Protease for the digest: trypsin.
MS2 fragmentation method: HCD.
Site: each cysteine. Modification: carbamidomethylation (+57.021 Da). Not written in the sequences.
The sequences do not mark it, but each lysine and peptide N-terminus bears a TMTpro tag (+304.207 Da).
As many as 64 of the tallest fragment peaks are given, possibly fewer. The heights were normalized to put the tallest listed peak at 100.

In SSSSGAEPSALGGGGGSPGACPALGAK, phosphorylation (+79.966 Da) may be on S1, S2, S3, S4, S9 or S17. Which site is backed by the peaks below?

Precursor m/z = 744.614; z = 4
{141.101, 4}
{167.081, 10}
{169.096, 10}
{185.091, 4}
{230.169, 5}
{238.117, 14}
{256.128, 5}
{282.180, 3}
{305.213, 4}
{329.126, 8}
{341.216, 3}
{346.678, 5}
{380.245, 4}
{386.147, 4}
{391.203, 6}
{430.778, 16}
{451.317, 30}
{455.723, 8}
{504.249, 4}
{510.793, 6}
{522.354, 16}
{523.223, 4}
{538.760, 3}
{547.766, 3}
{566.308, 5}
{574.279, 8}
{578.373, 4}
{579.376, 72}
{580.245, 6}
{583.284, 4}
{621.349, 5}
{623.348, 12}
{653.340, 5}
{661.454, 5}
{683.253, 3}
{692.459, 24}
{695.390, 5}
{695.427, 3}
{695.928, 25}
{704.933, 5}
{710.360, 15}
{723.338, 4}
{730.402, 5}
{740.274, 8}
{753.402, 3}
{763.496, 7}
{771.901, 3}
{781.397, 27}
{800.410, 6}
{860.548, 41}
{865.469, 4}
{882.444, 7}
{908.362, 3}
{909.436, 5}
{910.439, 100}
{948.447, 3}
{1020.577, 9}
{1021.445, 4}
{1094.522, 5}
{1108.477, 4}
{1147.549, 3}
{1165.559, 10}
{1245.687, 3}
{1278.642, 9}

Site assignment: S17 (SSSSGAEPSALGGGGGS[+79.9663]PGACPALGAK). The fragment evidence, b9 at 1094.522, b10 at 1165.559 and b11 at 1278.642, agrees with S17 but not with S9. Agreement with b5 at 710.360, b6 at 781.397 and b7 at 910.439 is found for S17 but not for S4. ion(s): b5 at 710.360, b6 at 781.397 and b7 at 910.439 | fits: S17 | does not fit: S3.

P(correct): 99%
Peak labels:
141.10  internal PA-CO
167.08  internal PS-H2O
169.10  internal PA
185.09  internal PS
238.12  internal PSA-H2O
256.13  internal PSA
282.18  internal PAL
305.21  tag ion
329.13  internal ACP
386.15  internal PGAC
430.78  y6²⁺
451.32  y1
510.79  y7²⁺
522.35  y2
566.31  b3
579.38  y3
623.35  y10²⁺
653.34  b4
692.46  y4
710.36  b5
753.40  a6
763.50  y5
771.90  y15-H3PO4²⁺
781.40  b6
800.41  y16-H3PO4²⁺
860.55  y6
882.44  a7
910.44  b7
1020.58  y7
1094.52  b9
1147.55  b10-H2O
1165.56  b10
1245.69  y10
1278.64  b11